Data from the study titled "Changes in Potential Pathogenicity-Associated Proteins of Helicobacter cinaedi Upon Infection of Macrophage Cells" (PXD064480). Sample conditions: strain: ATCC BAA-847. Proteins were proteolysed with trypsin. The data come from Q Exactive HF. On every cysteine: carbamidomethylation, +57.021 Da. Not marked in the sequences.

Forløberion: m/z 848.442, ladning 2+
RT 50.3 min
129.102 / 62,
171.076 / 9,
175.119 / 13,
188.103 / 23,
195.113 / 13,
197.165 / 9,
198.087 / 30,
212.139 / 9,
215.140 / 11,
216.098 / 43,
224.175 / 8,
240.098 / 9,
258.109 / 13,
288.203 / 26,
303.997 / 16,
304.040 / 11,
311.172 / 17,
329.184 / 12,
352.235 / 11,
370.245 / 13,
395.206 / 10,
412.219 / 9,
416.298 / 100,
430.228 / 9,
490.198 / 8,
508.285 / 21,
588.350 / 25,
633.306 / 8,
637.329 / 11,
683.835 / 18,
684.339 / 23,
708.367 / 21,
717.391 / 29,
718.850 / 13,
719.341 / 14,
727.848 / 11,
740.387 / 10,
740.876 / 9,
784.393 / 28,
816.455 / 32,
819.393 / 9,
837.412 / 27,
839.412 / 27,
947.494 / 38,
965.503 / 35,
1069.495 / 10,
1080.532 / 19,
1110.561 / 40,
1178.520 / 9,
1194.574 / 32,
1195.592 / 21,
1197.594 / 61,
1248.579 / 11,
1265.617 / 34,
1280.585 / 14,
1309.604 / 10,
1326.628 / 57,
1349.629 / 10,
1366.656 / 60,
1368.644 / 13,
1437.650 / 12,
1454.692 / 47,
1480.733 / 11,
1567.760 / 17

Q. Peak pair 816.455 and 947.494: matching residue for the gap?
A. The gap equals 131.039 and corresponds to methionine (M), which has a residue mass of 131.040.

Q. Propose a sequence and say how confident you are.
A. KIQESYMVEGDLRK
Estimated confidence: 99%

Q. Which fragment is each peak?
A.
129.102 y1-H2O
224.175 b2-H2O
240.098 int(QE-H2O)
258.109 int(QE)
352.235 b3-H2O
370.245 b3
416.298 y3
588.350 y5
717.391 y6
718.850 y12-H2O++
719.341 y12-NH3++
727.848 y12++
784.393 y13++
816.455 y7
947.494 y8
1110.561 y9
1197.594 y10
1280.585 b11
1309.604 y11-NH3
1326.628 y11
1437.650 y12-NH3
1454.692 y12
1567.760 y13

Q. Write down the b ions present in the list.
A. b3 and b11.